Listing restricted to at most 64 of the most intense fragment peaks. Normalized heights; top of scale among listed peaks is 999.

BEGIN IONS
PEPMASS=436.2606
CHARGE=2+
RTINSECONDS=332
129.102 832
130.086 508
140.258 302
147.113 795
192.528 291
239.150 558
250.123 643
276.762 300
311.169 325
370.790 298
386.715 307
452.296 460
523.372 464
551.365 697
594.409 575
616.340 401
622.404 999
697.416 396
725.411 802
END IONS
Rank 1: VRPVVACK, high, 99%
Intensity explained: 82% | Cleavages seen: 5 of 7 | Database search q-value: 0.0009 | From protein: (4Fe-4S)-binding protein (CPZ25_012140, A0A4P9CB53) | Position in protein: 95-102 | Organism: Eubacterium maltosivorans | Measured neutral mass: 870.507 Da | Order taken from the database: V1-R2, P3-V4
Fragment annotation:
129.102	y1-H2O
130.086	y1-NH3
147.113	y1
239.150	b2-NH3
250.123	y2
452.296	b4
523.372	a5
551.365	b5
594.409	a6
616.340	y6
622.404	b6
697.416	a7
725.411	b7

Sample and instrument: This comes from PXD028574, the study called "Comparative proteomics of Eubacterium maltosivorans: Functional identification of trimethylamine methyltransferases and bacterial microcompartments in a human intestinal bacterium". Sampled organism(s): Eubacterium maltosivorans. Eubacterium maltosivorans, a human gut bacterium, was grown on different quaternary amines (carnitine, choline, betaine) and a further condition to identify proteins such as trimethylamine methyltransferases and bacterial microcompartment proteins involved in their degradation. Each condition was done in two biological replicates and analysed by shotgun proteomics. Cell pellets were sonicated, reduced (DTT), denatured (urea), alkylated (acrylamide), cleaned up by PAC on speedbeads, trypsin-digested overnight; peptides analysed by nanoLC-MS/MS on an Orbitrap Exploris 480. Conditions of this sample: material: cells; medium: basal medium with 2.5 g/L peptone and 2.5 g/L yeast extract; time: late exponential phase. The peptides come from proteins digested with trypsin. The peptide ions were fragmented by HCD; the mass spectrometer was Orbitrap Exploris 480.